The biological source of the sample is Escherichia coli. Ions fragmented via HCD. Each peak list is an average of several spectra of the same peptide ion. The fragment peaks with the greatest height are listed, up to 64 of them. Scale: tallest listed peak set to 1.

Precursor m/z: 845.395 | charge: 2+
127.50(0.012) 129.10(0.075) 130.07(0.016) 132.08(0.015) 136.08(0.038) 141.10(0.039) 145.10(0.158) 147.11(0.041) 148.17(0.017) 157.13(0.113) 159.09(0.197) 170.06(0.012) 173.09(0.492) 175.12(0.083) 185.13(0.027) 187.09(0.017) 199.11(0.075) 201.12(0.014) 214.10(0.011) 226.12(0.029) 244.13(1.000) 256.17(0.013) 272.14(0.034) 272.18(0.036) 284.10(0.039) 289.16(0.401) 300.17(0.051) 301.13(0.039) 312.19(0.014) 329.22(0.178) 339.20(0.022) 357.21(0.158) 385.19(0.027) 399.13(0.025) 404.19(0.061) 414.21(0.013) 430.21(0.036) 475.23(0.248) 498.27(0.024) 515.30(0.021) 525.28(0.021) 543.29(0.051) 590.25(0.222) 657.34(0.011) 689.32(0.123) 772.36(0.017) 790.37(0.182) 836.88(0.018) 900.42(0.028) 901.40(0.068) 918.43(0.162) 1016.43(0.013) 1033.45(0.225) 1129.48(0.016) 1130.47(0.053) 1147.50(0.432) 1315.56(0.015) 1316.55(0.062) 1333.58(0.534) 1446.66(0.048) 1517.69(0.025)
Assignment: TAAIWNDQTVDADNR
P(correct): 0.99
Other contenders: nothing close
Modifications: none | Calculated mass: 1688.7754 Da | Bond coverage: 13 of 14
Assignments: 145.10 [a2]; 157.13 [internal-AI-CO]; 159.09 [imm. W]; 173.09 [b2]; 175.12 [y1]; 185.13 [internal-AI]; 201.12 [internal-TV]; 226.12 [b3-H2O]; 244.13 [b3]; 256.17 [internal-AAI]; 272.14 [y2-NH3]; 272.18 [internal-IW-CO]; 289.16 [y2]; 300.17 [internal-IW]; 301.13 [internal-WN]; 329.22 [a4]; 339.20 [b4-H2O]; 357.21 [b4]; 404.19 [y3]; 414.21 [internal-IWN]; 475.23 [y4]; 515.30 [a5]; 525.28 [b5-H2O]; 543.29 [b5]; 590.25 [y5]; 657.34 [b6]; 689.32 [y6]; 772.36 [b7]; 790.37 [y7]; 836.88 [prec-NH3 2+]; 900.42 [b8]; 901.40 [y8-NH3]; 918.43 [y8]; 1016.43 [y9-NH3]; 1033.45 [y9]; 1129.48 [y10-H2O]; 1130.47 [y10-NH3]; 1147.50 [y10]; 1315.56 [y11-H2O]; 1316.55 [y11-NH3]; 1333.58 [y11]; 1446.66 [y12]; 1517.69 [y13]